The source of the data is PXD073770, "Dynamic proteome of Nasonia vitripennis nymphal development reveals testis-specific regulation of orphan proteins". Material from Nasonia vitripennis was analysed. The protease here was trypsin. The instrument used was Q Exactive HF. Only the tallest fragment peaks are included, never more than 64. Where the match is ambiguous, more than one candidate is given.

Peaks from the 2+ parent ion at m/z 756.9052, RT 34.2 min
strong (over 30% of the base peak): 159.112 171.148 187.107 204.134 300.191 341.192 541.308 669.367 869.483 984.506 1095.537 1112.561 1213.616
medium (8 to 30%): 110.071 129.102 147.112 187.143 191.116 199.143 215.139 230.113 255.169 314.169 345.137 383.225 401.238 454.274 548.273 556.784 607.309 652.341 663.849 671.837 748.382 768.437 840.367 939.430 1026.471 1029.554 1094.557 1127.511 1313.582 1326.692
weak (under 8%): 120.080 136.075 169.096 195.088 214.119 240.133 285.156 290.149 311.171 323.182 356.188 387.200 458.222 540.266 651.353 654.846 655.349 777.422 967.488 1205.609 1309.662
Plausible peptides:
1. SVLTQDTVQSIHGK [almost certain, 99%]
Chemical formula: C64H109N19O23 | Theoretical neutral mass: 1511.7944 Da | Mass error: +1.0 ppm | Matched intensity: 79% | Bond coverage: 12 of 13 | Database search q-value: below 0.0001 | Observed mass: 1511.796 Da | Order not fixed by the main ion series: S1-V2
Peak assignments: 187.107: b2, 984.506: y9, 159.112: a2, 341.192: y3, 1213.616: y11, 1112.561: y10, 869.483: y8, 204.134: y2, 300.191: b3, 669.367: y6, 1095.537: y10-NH3, 541.308: y5, 768.437: y7, 129.102: y1-H2O, 607.309: y11 2+, 215.139: int LT, 110.071: imm. H, 401.238: b4, 663.849: y12 2+, 1326.692: y12, 230.113: int TQ, 147.112: y1, 548.273: y10-NH3 2+, 187.143: int LT-CO, 345.137: int TQD, 652.341: y6-NH3, 383.225: b4-H2O, 454.274: y4, 1094.557: y10-H2O, 748.382: precursor-NH3 2+, 556.784: y10 2+, 323.182: y3-H2O, 655.349: b12 2+, 967.488: y9-NH3, 169.096: b2-H2O, 651.353: y6-H2O, 654.846: y12-H2O 2+, 1309.662: b12, 195.088: int HG, 458.222: int LTQD
Likely also present: VVDATSVNDATYEK (2+), giving 199.143: b2, 314.169: b3, 540.266: y4, 840.367: y7, 1026.471: y9, 1127.511: y10, 1313.582: y12